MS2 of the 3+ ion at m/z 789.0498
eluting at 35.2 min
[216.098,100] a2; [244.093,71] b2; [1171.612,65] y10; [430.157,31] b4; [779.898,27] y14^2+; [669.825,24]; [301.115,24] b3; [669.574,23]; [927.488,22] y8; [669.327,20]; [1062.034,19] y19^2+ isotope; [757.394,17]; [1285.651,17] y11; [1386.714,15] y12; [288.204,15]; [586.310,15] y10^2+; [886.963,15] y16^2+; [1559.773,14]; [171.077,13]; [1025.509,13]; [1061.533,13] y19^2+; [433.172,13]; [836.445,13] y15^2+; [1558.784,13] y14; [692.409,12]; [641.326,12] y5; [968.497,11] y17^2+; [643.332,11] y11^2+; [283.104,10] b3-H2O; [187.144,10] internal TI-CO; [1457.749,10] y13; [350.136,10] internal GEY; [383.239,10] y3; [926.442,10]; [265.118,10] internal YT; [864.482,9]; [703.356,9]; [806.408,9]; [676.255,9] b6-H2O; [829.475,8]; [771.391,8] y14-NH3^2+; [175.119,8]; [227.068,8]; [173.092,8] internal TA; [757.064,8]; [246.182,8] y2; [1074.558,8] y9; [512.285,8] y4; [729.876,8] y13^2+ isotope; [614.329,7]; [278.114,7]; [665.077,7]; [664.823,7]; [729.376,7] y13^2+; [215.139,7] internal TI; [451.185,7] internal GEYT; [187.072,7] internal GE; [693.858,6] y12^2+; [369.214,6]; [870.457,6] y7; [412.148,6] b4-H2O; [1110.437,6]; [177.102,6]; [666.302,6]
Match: [+57.0215]-DAGEYTITATNPFGTKEEHVK (confidence 70%)

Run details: Organism(s): Sus scrofa domesticus. Porcine hearts decellularized and processed to ECM hydrogel; bottom-up proteomics digestion; LC-MS/MS on Q Exactive HF. Recorded for this sample: material: decellularized heart extracellular matrix hydrogel. The sample was digested using trypsin. MS instrument: Q Exactive HF | fragmentation: HCD.